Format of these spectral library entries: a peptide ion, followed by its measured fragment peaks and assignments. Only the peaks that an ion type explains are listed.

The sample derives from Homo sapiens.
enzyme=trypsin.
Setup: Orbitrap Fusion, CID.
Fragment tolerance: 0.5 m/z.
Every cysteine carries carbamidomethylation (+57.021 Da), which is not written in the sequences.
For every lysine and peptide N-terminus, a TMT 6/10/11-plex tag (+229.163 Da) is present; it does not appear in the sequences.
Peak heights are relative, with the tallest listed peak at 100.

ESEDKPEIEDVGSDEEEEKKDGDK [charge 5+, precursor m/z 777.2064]
	376.4  35 <y1>
	377.5  6 <y1 13C>
	524.7  32 <b5^2>
	548.4  37 <y3>
	549.6  11 <y3 13C>
	575.3  9 <b3>
	637.7  31 <b7^2>
	663.4  9 <y4>
	690.4  94 <b4>
	691.5  23 <b4 13C>
	751.8  79 <y14^3>
	816.3  100 <b10^2>
	870.9  38 <y17^3>
	946.2  41 <y19^3>
Match confidence: high, 99%

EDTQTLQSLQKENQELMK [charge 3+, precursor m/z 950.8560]
	376.3  21 <y1>
	474.3  44 <b2>
	507.3  19 <y2>
	620.3  25 <y3>
	703.3  12 <b4>
	749.3  22 <y4>
	786.4  14 <b5-18>
	860.2  30 <y10^2>
	866.2  41 <b11^2>
	903.7  22 <y11^2>
	917.6  11 <b6>
	930.1  77 <b12^2>
	967.9  15 <y12^2>
	1024.1  11 <y13^2>
	1051.7  26 <b14^2>
	1074.7  41 <y14^2>
	1116.2  55 <b15^2>
	1139.1  15 <y15^2>
	1172.8  34 <b16^2>
	1189.3  100 <y16^2>
Match confidence: high, 99%

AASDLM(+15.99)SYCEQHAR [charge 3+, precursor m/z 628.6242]
	246.2  20 <y2>
	383.3  42 <y3>
	482.2  30 <y7^2>
	511.2  30 <y4>
	512.2  11 <y4 13C>
	525.6  38 <y8^2>
	574.2  100 <b4>
	640.3  34 <y5>
	687.3  94 <b5>
	800.2  91 <y6>
	801.3  23 <y6 13C>
	819.8  42 <b12^2>
	855.2  75 <b13^2>
	903.4  26 <b7-18>
Match confidence: high, 99%

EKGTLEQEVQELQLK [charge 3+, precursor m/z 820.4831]
	376.3  33 <y1>
	489.4  36 <y2>
	494.4  21 <b5^2 or y6^2>
	617.4  29 <y3>
	623.0  17 <b7^2>
	687.6  76 <b8^2>
	730.4  31 <y4>
	731.4  12 <y4 13C>
	736.8  100 <y10^2 or b9^2>
	793.7  42 <y11^2>
	800.8  56 <b10^2>
	865.4  68 <b11^2>
	986.2  28 <b13^2>
	1116.6  18 <b6>
Match confidence: high, 99%